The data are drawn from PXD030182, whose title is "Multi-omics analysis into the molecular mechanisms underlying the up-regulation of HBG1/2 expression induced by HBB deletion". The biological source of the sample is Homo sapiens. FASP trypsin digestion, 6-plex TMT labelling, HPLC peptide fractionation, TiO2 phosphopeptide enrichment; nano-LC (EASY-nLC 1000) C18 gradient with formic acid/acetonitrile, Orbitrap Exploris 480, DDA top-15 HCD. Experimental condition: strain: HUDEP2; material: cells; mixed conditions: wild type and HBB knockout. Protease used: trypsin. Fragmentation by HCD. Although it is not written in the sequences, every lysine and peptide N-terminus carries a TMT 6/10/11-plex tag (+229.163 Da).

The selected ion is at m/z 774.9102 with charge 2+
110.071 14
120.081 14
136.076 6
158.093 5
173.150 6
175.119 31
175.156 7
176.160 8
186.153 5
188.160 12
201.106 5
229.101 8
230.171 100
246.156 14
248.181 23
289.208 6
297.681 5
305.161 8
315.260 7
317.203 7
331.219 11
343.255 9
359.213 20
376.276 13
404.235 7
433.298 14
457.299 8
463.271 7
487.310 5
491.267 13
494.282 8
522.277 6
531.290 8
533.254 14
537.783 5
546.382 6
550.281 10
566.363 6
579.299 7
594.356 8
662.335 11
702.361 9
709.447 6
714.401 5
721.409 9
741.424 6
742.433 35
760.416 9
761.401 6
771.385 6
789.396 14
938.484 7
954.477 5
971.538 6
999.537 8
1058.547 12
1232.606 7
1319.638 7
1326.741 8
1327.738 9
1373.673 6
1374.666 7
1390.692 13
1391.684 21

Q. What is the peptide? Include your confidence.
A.
- SSSPNSPLPMFR [near certain]

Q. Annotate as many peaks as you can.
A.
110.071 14 ?
120.081 14 immonium F
136.076 6 ?
158.093 5 y1-NH3
173.150 6 ?
175.119 31 y1
175.156 7 ?
176.160 8 ?
186.153 5 ?
188.160 12 ?
201.106 5 ?
229.101 8 ?
230.171 100 cleaved tag
246.156 14 ?
248.181 23 ?
289.208 6 a1
297.681 5 ?
305.161 8 y2-NH3
315.260 7 ?
317.203 7 b1
331.219 11 ?
343.255 9 ?
359.213 20 ?
376.276 13 ?
404.235 7 b2
433.298 14 ?
457.299 8 ?
463.271 7 a3
487.310 5 ?
491.267 13 b3
494.282 8 ?
522.277 6 ?
531.290 8 ?
533.254 14 y4-NH3
537.783 5 ?
546.382 6 ?
550.281 10 y4
566.363 6 ?
579.299 7 ?
594.356 8 ?
662.335 11 ?
702.361 9 b5
709.447 6 ?
714.401 5 ?
721.409 9 ?
741.424 6 ?
742.433 35 ?
760.416 9 y6
761.401 6 a6
771.385 6 b6-H2O
789.396 14 b6
938.484 7 ?
954.477 5 ?
971.538 6 a8
999.537 8 b8
1058.547 12 y9
1232.606 7 y11
1319.638 7 ?
1326.741 8 ?
1327.738 9 ?
1373.673 6 ?
1374.666 7 ?
1390.692 13 ?
1391.684 21 ?

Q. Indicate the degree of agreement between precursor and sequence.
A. Theoretical m/z 774.9057; mass error +5.8 ppm.

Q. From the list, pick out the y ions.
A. y1, y4, y6, y9 and y11.